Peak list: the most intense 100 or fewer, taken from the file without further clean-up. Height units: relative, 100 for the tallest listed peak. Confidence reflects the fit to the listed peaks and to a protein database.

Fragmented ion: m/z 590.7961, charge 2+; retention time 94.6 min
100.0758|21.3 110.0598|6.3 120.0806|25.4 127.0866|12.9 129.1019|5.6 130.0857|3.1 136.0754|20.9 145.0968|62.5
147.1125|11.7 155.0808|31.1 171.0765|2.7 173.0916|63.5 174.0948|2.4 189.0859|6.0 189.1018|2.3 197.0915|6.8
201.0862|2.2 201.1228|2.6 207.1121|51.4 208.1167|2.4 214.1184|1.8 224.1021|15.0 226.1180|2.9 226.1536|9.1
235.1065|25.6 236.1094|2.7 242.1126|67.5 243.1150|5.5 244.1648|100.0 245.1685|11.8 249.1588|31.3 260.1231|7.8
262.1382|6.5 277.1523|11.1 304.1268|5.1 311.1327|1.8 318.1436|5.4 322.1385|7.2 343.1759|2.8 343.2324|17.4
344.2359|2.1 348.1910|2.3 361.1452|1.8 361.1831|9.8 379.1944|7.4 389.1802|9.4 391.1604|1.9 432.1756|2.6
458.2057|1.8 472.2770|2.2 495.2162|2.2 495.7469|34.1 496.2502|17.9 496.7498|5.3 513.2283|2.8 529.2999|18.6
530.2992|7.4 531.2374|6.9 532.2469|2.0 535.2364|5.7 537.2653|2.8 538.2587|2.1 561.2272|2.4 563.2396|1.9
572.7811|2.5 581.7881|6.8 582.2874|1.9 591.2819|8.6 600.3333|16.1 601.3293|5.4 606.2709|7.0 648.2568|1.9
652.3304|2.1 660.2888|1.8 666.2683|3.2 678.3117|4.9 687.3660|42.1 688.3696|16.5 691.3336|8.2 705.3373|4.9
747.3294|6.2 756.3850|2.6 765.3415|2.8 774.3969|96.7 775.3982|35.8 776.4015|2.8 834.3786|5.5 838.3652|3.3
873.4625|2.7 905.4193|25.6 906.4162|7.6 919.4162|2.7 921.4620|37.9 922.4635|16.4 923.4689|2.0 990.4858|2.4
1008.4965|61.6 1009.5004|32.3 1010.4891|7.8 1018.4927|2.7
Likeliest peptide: ATSFSSAGEVPK (99%)
Modifications: none
Molecular formula: C51H81N13O19
Calculated mass: 1179.5772 Da
Precursor mass error: +0.4 ppm
From protein: Zinc finger protein 185 (ZNF185, O15231)
Measured neutral mass: 1179.578 Da
Peak labels:
  120.0806 imm(F)
  129.1019 y(1)-H2O
  130.0857 y(1)-NH3
  145.0968 a(2)
  147.1125 y(1)
  155.0808 b(2)-H2O
  171.0765 internal TS-H2O
  173.0916 b(2)
  174.0948 b(2) iso1
  189.0859 internal TS
  207.1121 internal SF-CO
  208.1167 internal SF-CO iso1
  226.1536 y(2)-H2O
  235.1065 internal SF
  236.1094 internal SF iso1
  242.1126 b(3)-H2O
  243.1150 b(3)-H2O iso1
  244.1648 y(2)
  245.1685 y(2) iso1
  260.1231 b(3)
  304.1268 internal SFS-H2O
  322.1385 internal SFS
  343.2324 y(3)
  344.2359 y(3) iso1
  389.1802 b(4)-H2O
  472.2770 y(4)
  495.7469 y(10)-H2O++
  496.2502 y(10)-H2O++ iso1
  496.7498 y(10)-H2O++ iso2
  529.2999 y(5)
  530.2992 y(5) iso1
  563.2396 b(6)-H2O
  581.7881 parent-H2O++
  582.2874 parent-H2O++ iso1
  600.3333 y(6)
  687.3660 y(7)
  688.3696 y(7) iso1
  756.3850 y(8)-H2O
  774.3969 y(8)
  775.3982 y(8) iso1
  776.4015 y(8) iso2
  919.4162 b(10)-H2O
  921.4620 y(9)
  922.4635 y(9) iso1
  923.4689 y(9) iso2
  990.4858 y(10)-H2O
  1008.4965 y(10)
  1009.5004 y(10) iso1

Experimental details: The sample comes from Homo sapiens. Experimental condition: material: primary fallopian tube epithelial cells. For digestion, trypsin was used. Precursors were fragmented using HCD.